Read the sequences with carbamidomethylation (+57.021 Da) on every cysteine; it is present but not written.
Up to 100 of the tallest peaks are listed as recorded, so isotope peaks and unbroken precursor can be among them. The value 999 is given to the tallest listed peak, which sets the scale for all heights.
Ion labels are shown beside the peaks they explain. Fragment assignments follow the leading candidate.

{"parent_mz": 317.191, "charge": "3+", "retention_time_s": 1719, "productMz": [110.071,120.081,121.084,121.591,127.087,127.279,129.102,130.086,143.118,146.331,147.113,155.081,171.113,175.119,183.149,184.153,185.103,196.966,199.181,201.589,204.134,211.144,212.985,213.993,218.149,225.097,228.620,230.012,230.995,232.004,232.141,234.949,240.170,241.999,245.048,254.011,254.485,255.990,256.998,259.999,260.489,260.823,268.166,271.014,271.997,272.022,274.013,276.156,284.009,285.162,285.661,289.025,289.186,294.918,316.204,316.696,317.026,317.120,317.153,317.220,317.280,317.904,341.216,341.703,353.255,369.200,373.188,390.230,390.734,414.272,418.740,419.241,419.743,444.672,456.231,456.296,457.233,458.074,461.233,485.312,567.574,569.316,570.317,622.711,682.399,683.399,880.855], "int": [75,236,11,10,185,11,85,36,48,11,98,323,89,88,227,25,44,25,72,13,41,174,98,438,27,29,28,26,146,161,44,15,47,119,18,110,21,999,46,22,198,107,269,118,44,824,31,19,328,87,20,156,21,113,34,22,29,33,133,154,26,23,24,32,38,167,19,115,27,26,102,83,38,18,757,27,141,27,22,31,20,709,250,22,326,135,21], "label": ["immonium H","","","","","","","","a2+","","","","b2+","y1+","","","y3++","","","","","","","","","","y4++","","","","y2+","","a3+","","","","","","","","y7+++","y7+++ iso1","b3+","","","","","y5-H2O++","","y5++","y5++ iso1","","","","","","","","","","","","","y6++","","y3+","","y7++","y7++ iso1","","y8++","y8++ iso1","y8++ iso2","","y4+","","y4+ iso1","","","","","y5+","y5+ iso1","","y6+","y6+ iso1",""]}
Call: IGPLISHGR
Match confidence: 99%
Formula: C42H72N14O11; Theoretical neutral mass: 948.5505 Da; Intensity explained: 39%; Cleavages seen: 8 of 8; Protein match: Aromatase (CYP19A1, P11511); Protein's organism: Homo sapiens

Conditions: Origin (species): Homo sapiens. The data were collected using HCD fragmentation.